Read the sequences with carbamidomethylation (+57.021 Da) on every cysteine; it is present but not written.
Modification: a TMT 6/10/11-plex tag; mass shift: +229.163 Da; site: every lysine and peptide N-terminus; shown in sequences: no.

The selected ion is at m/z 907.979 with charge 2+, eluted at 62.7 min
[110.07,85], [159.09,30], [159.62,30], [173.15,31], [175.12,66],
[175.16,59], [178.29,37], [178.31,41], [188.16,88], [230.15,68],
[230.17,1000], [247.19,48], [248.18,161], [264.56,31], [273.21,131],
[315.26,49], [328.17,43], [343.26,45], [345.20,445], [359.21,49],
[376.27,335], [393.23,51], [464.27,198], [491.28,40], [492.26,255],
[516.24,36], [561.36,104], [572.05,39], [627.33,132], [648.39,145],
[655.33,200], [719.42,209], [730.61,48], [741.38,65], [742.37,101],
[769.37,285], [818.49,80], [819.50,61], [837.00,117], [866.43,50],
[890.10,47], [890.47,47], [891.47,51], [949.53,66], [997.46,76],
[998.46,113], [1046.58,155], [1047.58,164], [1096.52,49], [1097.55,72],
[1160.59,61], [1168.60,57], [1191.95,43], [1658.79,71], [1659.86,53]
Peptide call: DFYNPMVASGQK
Match confidence: firm, 99%
Mods: only the fixed ones | Elemental formula: C76[13C]8H129N17[15N]2O23S | Calculated mass: 1813.9439 Da | Backbone bonds with an ion: 10 of 11 | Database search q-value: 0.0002 | Protein match: Claudin-4 (Cldn4, O35054) | Protein's organism: Mus musculus | Precursor neutral mass: 1813.943 Da | Order not shown by the fragments: G10-Q11
Peak identities:
[110.07,85] none, [159.09,30] none, [159.62,30] none, [173.15,31] none, [175.12,66] none,
[175.16,59] none, [178.29,37] none, [178.31,41] none, [188.16,88] none, [230.15,68] none,
[230.17,1000] cleaved tag, [247.19,48] none, [248.18,161] none, [264.56,31] none, [273.21,131] none,
[315.26,49] none, [328.17,43] int PMV, [343.26,45] none, [345.20,445] b1+, [359.21,49] none,
[376.27,335] y1+, [393.23,51] none, [464.27,198] a2+, [491.28,40] none, [492.26,255] b2+,
[516.24,36] none, [561.36,104] y3+, [572.05,39] none, [627.33,132] a3+, [648.39,145] y4+,
[655.33,200] b3+, [719.42,209] y5+, [730.61,48] none, [741.38,65] a4+, [742.37,101] none,
[769.37,285] b4+, [818.49,80] y6+, [819.50,61] none, [837.00,117] none, [866.43,50] b5+,
[890.10,47] none, [890.47,47] none, [891.47,51] none, [949.53,66] y7+, [997.46,76] b6+,
[998.46,113] none, [1046.58,155] y8+, [1047.58,164] y8+ 13C, [1096.52,49] b7+, [1097.55,72] none,
[1160.59,61] none, [1168.60,57] none, [1191.95,43] none, [1658.79,71] none, [1659.86,53] none

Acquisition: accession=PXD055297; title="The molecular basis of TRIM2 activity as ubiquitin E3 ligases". The study covers Homo sapiens and Mus musculus. The sample: method: TMT isobaric labelling, high pH reversed-phase fractionation, nanoLC-MS/MS DDA; fraction: fraction 3. The enzyme used for digestion was trypsin. Method used for fragmentation: HCD.